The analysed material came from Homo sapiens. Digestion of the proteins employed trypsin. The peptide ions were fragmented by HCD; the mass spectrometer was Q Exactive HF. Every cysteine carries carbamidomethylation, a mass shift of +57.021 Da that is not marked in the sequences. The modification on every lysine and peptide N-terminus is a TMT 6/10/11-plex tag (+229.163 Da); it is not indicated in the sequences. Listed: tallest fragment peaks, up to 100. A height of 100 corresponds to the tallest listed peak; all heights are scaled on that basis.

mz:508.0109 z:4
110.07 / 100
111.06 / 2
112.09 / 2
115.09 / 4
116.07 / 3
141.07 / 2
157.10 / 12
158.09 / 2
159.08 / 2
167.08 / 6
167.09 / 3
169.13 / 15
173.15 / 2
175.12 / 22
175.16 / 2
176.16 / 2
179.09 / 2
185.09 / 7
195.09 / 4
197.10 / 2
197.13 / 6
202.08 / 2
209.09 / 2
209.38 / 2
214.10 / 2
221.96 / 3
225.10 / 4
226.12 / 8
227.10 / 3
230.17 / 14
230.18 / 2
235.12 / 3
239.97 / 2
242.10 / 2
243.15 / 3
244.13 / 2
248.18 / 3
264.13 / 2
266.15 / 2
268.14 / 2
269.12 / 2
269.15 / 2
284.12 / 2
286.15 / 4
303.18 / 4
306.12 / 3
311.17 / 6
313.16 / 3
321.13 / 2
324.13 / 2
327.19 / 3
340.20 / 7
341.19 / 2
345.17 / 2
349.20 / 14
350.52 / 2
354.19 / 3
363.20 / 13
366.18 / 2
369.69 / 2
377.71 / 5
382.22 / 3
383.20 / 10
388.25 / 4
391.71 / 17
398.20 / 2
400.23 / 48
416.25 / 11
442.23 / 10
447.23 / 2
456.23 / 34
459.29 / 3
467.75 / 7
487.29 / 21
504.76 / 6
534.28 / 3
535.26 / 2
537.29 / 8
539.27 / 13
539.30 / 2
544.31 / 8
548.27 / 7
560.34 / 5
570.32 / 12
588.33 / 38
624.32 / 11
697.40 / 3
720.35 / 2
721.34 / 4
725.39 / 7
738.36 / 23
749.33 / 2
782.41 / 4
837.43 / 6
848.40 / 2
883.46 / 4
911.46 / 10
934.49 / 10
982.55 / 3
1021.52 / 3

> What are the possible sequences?
1. WATHGEPSPVNSHPQR, probability 99%

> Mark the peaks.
{"110.07": "imm H", "112.09": "imm R-NH3", "157.10": "PS-CO internal", "158.09": "y1-NH3", "167.08": "PS-H2O internal", "167.09": "HG-CO internal", "169.13": "PV-CO internal", "175.12": "y1", "185.09": "PS internal", "195.09": "HG internal", "197.10": "SH-CO internal", "197.13": "PV internal", "202.08": "NS internal", "209.09": "EP-H2O internal", "225.10": "SH internal", "226.12": "PQ internal", "227.10": "EP internal", "230.17": "intact tag", "235.12": "HP internal", "269.15": "y4^2", "284.12": "GEP internal", "286.15": "y2-NH3", "303.18": "y2", "306.12": "HGE-H2O internal", "311.17": "PVN internal", "324.13": "HGE internal", "354.19": "b4-H2O^2", "363.20": "b4^2", "369.69": "y6^2", "382.22": "y3-H2O", "383.20": "y3-NH3", "388.25": "a1", "391.71": "b5^2", "398.20": "SPVN internal", "400.23": "y3", "416.25": "b1", "447.23": "b6-H2O^2", "456.23": "b6^2", "459.29": "a2", "467.75": "y8^2", "487.29": "b2", "504.76": "b7^2", "535.26": "PVNSH internal", "537.29": "y4", "539.27": "b8-H2O^2", "548.27": "b8^2", "560.34": "a3", "570.32": "b3-H2O", "588.33": "b3", "624.32": "y5", "697.40": "a4", "720.35": "y6-H2O", "725.39": "b4", "738.36": "y6", "782.41": "b5", "837.43": "y7", "883.46": "a6", "911.46": "b6", "934.49": "y8", "1021.52": "y9"}

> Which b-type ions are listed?
b1, b2, b3, b4, b5, b6, b7 and b8.